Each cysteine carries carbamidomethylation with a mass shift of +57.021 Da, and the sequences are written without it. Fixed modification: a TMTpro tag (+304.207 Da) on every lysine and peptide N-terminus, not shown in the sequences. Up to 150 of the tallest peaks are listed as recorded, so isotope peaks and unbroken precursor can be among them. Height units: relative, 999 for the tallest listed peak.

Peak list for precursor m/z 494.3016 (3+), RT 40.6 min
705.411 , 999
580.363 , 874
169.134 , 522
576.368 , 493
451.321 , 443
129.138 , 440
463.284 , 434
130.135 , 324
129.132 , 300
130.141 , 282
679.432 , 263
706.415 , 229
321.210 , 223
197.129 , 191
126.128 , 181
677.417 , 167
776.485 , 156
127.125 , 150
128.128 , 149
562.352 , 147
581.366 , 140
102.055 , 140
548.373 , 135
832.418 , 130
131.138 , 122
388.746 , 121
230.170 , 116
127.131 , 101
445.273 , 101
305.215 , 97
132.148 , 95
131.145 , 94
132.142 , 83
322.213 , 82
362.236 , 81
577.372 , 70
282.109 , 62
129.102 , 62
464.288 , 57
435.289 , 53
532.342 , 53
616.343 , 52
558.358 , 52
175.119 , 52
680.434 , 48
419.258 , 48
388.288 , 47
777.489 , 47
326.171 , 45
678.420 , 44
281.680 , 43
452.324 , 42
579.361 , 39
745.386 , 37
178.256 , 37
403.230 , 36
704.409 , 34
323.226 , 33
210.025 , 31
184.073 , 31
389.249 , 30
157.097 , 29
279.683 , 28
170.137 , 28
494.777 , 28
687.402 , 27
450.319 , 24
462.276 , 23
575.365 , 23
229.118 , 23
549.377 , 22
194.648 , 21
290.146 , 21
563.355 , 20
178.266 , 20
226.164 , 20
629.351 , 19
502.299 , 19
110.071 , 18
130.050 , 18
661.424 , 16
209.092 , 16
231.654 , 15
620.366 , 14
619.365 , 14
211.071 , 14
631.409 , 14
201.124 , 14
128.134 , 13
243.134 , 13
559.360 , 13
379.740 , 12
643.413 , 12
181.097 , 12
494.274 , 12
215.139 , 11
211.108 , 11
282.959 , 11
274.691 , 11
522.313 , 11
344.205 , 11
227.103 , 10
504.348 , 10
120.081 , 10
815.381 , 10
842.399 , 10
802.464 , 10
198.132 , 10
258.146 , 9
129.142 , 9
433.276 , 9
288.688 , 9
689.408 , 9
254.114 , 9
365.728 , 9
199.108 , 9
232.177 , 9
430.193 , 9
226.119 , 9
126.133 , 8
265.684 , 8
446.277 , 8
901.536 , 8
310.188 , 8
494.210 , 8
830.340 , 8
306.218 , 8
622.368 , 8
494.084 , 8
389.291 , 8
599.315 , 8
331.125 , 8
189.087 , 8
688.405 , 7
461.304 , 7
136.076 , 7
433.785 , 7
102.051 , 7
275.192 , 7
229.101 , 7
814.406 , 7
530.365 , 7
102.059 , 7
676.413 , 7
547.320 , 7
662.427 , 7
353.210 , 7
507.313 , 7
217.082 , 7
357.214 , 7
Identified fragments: 451.321 y1, 226.164 y1++, 580.363 y2, 679.432 y3, 776.485 y4, 388.746 y4++, 362.236 b1, 463.284 b2, 576.368 b3, 705.411 b4, 802.464 b5, 901.536 b6, 562.352 y2-H2O, 281.680 y2-H2O++, 661.424 y3-H2O, 379.740 y4-H2O++, 445.273 b2-H2O, 558.358 b3-H2O, 687.402 b4-H2O, 435.289 a2, 548.373 a3, 677.417 a4, 169.134 internal PV-CO, 197.129 internal PV, 199.108 internal EP-CO, 201.124 internal VE-CO, 209.092 internal EP-H2O, 211.108 internal VE-H2O, 215.139 internal TL, 227.103 internal EP, 229.118 internal VE, 243.134 internal LE, 326.171 internal EPV, 102.055 immonium E, 305.215 tag ion, 126.128 tag reporter, 126.133 tag reporter, 127.125 tag reporter, 127.131 tag reporter, 128.128 tag reporter, 128.134 tag reporter, 129.132 tag reporter, 129.138 tag reporter, 129.142 tag reporter, 130.135 tag reporter, 130.141 tag reporter, 131.138 tag reporter, 131.145 tag reporter, 132.142 tag reporter, 132.148 tag reporter, 170.137 internal PV-CO isotope, 198.132 internal PV isotope, 306.218 tag ion isotope, 389.249 y4++ isotope, 446.277 b2-H2O isotope, 452.324 y1 isotope, 464.288 b2 isotope, 549.377 a3 isotope, 559.360 b3-H2O isotope, 563.355 y2-H2O isotope, 577.372 b3 isotope, 581.366 y2 isotope, 662.427 y3-H2O isotope, 678.420 a4 isotope, 680.434 y3 isotope, 688.405 b4-H2O isotope, 706.415 b4 isotope, 777.489 y4 isotope
Ranking:
#1 GTLEPVEK (very high)
Modifications: only the fixed ones
Formula: C54[13C]14H115N11[15N]4O20
Monoisotopic mass: 1479.8794 Da
Explained intensity: 82%
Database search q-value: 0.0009
Order not shown by the fragments: none

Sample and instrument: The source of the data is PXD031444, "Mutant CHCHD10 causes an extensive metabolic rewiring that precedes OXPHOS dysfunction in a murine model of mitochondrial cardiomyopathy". Sampled organism(s): Mus musculus. Sample details: material: heart. The proteins had been digested by trypsin. Fragmentation: HCD; instrument: Orbitrap Fusion Lumos.